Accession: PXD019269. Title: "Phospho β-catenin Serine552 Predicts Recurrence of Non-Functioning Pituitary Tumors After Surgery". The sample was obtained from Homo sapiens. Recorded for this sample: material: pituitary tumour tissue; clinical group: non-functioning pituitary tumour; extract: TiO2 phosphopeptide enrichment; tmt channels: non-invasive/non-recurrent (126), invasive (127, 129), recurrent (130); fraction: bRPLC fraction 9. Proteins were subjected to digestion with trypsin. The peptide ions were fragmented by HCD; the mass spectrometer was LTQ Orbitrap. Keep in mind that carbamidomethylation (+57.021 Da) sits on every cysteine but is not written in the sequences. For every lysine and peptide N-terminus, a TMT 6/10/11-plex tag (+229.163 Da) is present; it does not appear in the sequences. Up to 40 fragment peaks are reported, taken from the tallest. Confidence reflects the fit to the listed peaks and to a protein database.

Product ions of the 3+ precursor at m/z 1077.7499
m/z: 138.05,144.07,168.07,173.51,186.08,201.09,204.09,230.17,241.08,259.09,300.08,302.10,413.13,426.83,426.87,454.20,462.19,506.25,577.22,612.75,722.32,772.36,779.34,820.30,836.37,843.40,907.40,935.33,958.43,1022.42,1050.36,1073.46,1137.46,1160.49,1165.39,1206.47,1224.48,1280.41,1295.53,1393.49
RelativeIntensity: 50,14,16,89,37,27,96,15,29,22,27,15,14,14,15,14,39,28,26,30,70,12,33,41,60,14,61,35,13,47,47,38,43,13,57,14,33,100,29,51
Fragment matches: 462.19 y4; 577.22 y5; 820.30 y7; 935.33 y8; 1050.36 y9; 1165.39 y10; 1280.41 y11; 1393.49 y12; 506.25 b2; 722.32 b4; 779.34 b5; 836.37 b6; 907.40 b7; 1022.42 b8; 1137.46 b9; 1224.48 b10; 1295.53 b11; 772.36 b6-64; 843.40 b7-64; 958.43 b8-64; 1073.46 b9-64; 1160.49 b10-64; 1206.47 b10-18; 201.09 internal AE; 241.08 internal EE-18; 259.09 internal EE; 302.10 internal ADD; 230.17 tag ion
ID: M[Oxidation]ESEGGADDSAEEGDLLDDDDNEDRGDD - 0.99
Molecular formula: C120[13C]4H188N33[15N]O65S; Calculated monoisotopic mass: 3230.2276 Da; Explained intensity: 71%; Bond coverage: 17 of 27; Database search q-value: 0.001; Protein match: Heterogeneous nuclear ribonucleoproteins C1/C2 (HNRNPC, P07910); Residues: 251-278; Observed mass: 3230.228 Da; Termini: one end was not made by the enzyme; Stretches of unproven order: M1-E2, S3-E4, E12-L16, N22-E23, R25-D28